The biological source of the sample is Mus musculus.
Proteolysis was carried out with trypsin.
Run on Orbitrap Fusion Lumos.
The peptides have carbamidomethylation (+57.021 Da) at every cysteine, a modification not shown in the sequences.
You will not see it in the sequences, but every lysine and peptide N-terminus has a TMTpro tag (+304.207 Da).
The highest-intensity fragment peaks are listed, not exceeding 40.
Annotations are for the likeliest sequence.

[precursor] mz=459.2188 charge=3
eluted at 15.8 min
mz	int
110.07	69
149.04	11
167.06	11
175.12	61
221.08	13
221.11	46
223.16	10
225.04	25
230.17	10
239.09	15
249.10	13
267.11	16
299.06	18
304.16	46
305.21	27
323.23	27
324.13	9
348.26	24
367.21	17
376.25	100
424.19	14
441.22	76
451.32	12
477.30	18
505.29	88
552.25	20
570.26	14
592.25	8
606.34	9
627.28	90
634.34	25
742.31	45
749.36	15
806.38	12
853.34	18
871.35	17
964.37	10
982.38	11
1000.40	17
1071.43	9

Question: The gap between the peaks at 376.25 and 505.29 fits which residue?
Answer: Observed difference: 129.04. Matching residue: glutamate (E). Residue mass: 129.04.

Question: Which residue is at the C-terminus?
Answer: Arginine [R].

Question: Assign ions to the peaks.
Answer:
- 175.12: y(1) +R
- 304.16: y(2) +E
- 441.22: y(3) +H
- 221.11: y(3)^2
- 570.26: y(4) +E
- 627.28: y(5) +G
- 742.31: y(6) +D
- 871.35: y(7) +E
- 1000.40: y(8) +E
- 376.25: b(1) +A
- 505.29: b(2) +E
- 634.34: b(3) +E
- 749.36: b(4) +D
- 806.38: b(5) +G
- 424.19: y(3)-17
- 552.25: y(4)-18
- 853.34: y(7)-18
- 982.38: y(8)-18
- 348.26: a(1)
- 477.30: a(2)
- 606.34: a(3)
- 249.10: int(EH-18)
- 267.11: int(EH)
- 324.13: int(GEH)
- 110.07: H immonium
- 305.21: cleaved tag

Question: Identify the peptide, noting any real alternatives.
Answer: AEEDGEHER (very strong, 99%)

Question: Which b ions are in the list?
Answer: b1, b2, b3, b4 and b5.

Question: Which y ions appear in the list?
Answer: y1, y2, y3, y4, y5, y6, y7 and y8.

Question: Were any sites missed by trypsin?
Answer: No missed sites.